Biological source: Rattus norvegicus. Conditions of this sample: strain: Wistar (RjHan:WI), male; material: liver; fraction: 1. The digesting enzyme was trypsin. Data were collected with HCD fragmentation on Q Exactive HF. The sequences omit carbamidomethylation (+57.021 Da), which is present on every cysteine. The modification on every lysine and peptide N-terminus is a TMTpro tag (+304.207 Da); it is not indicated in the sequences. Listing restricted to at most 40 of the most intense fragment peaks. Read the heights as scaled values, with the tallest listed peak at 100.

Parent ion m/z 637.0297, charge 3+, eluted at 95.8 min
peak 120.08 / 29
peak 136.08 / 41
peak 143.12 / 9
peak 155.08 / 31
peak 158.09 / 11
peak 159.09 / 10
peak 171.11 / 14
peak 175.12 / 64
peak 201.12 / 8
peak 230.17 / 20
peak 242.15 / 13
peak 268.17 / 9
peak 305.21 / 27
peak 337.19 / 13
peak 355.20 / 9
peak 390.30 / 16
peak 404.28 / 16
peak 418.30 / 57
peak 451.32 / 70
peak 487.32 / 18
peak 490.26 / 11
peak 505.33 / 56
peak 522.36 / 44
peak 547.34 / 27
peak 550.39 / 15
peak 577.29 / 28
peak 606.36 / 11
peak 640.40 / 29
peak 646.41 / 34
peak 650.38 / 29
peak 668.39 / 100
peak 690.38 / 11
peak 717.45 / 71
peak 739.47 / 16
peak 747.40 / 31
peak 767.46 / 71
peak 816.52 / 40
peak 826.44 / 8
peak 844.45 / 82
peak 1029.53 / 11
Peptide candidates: {"LSYVLGQPGLSLSDR": "confident, 99%"}
Formula: C79[13C]7H142N20[15N]2O26
Theoretical neutral mass: 1908.0641 Da
Error: +1.7 ppm
Share of listed intensity explained: 66%
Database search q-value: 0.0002
From protein: 60 kDa lysophospholipase (Aspg, O88202)
Residues: 334-348
Fragment annotation: [(136.08, "Imm-Y"), (143.12, "internal LG-28"), (155.08, "internal PG"), (158.09, "y1-17"), (171.11, "internal LG"), (175.12, "y1"), (201.12, "internal LS"), (268.17, "internal PGL"), (305.21, "intact tag"), (355.20, "internal PGLS"), (390.30, "a1"), (418.30, "b1"), (487.32, "b2-18"), (490.26, "y4"), (505.33, "b2"), (577.29, "y5"), (640.40, "a3"), (650.38, "b3-18"), (668.39, "b3"), (690.38, "y6"), (739.47, "a4"), (747.40, "y7"), (767.46, "b4"), (826.44, "y8-18"), (844.45, "y8"), (1029.53, "y10")]